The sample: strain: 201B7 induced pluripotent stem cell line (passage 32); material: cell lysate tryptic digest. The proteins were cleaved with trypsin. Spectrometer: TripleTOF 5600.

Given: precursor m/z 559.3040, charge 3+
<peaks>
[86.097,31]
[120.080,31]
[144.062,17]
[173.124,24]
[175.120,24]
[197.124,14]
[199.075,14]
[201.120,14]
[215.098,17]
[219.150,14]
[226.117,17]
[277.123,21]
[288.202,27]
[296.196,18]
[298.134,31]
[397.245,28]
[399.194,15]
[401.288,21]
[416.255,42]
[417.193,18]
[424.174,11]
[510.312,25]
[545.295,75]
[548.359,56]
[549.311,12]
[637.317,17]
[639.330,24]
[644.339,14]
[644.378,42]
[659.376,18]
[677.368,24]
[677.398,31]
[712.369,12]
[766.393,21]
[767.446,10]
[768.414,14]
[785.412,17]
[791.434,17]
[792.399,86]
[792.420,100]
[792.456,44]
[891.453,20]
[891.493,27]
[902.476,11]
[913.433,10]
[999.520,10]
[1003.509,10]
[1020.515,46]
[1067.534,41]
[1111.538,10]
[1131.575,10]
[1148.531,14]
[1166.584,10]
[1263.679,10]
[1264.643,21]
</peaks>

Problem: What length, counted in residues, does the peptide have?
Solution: The peptide has 14 residues.

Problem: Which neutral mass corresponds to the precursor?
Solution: Using (m/z − 1.00728) × 3, the mass is 1674.890 Da.

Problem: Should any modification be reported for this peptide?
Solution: No.

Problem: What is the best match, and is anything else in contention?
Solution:
#1 SLLTIQEVDEFLLR (very strong)

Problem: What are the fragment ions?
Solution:
792.420  y6
548.359  y4
86.097  immonium L/I
677.398  y5
120.080  immonium F
397.245  b4-H2O
288.202  y2
891.493  y7
175.120  y1
401.288  y3
296.196  b3-H2O
659.376  y5-H2O
201.120  b2
768.414  b7-NH3
999.520  b9
1003.509  y8-NH3
1111.538  b10-NH3
1131.575  y9-NH3

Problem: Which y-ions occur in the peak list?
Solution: y1, y2, y3, y4, y5, y6 and y7.

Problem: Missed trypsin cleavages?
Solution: None.